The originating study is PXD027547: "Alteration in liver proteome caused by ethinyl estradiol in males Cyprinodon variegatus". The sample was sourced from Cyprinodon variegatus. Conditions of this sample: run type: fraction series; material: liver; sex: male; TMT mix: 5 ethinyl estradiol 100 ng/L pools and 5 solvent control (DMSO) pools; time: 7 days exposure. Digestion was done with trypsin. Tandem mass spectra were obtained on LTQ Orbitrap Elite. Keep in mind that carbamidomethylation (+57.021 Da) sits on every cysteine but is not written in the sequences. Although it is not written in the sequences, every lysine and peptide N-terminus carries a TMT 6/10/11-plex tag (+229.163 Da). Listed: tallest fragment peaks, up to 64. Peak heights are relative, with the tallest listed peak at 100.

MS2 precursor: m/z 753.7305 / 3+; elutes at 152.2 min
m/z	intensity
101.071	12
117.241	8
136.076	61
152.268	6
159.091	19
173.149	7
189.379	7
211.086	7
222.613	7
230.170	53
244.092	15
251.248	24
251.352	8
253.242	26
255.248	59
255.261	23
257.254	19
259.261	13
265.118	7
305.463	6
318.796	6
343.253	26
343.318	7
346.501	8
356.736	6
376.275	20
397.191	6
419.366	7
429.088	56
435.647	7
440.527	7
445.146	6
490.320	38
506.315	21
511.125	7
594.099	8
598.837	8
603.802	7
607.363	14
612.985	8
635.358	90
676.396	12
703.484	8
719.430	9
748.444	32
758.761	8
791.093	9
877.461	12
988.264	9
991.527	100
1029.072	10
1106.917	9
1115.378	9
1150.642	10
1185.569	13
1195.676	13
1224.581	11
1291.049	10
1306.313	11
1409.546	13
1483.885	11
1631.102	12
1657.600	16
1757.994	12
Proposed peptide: IYEIQDVYENSWNK
Estimated confidence: 99%
Other possibilities: n/a
Formula: C98[13C]8H157N21[15N]2O31; Mass error: +3.2 ppm; Share of listed intensity explained: 46%; Species: Cyprinodon variegatus; Measured neutral mass: 2258.170 Da; Order taken from the database: Q5-D6, V7-S11
Assigned peaks: y1 (376.275), y2 (490.320), y3 (676.396), b1 (343.253), b2 (506.315), b3 (635.358), b4 (748.444), b6 (991.527), a3 (607.363), internal QD (244.092), immonium Q (101.071), immonium Y (136.076), immonium W (159.091), whole tag (230.170)